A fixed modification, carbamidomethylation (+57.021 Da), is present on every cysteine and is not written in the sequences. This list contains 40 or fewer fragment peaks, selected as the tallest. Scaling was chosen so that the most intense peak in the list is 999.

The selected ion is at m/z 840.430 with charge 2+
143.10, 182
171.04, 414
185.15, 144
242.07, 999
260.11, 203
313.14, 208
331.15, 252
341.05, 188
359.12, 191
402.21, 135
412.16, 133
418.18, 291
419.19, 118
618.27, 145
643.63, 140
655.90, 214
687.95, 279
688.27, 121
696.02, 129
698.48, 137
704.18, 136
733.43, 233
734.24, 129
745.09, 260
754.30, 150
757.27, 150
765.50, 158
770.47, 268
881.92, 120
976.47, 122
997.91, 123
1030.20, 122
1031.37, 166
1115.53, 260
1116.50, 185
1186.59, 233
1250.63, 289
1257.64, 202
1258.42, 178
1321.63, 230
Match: STAVAAGM(+15.99)ELDSIAVTK - 90%
Monoisotopic mass: 1678.8448 Da | Matched intensity: 44% | Bond coverage: 6 of 16 | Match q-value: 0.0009 | From protein: Peptidase S8 and S53, subtilisin, kexin, sedolisin (Tery_2362, Q112J2) | Species: Trichodesmium erythraeum | Cleavage: one end was not made by the enzyme | Order not shown by the fragments: S1-A3, A6-L10, S12-I13, A14-K17
Assigned peaks: b2-H2O+ = 171.04 | b3-H2O+ = 242.07 | b3+ = 260.11 | a4+ = 331.15 | b4+ = 359.12 | a5+ = 402.21 | b5-H2O+ = 412.16 | y4+ = 418.18 | y6+ = 618.27 | y7+ = 733.43 | y7+ M+1 = 734.24 | y12+ = 1250.63 | y13+ = 1321.63

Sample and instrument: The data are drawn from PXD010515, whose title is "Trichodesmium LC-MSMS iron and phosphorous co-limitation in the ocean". The origin of the sample is Trichodesmium erythraeum IMS101. Sample conditions: strain: IMS101. Peptides were produced with trypsin as the protease. Spectra were acquired on Orbitrap Fusion. MS2 resolution: low (0.5 m/z tolerance).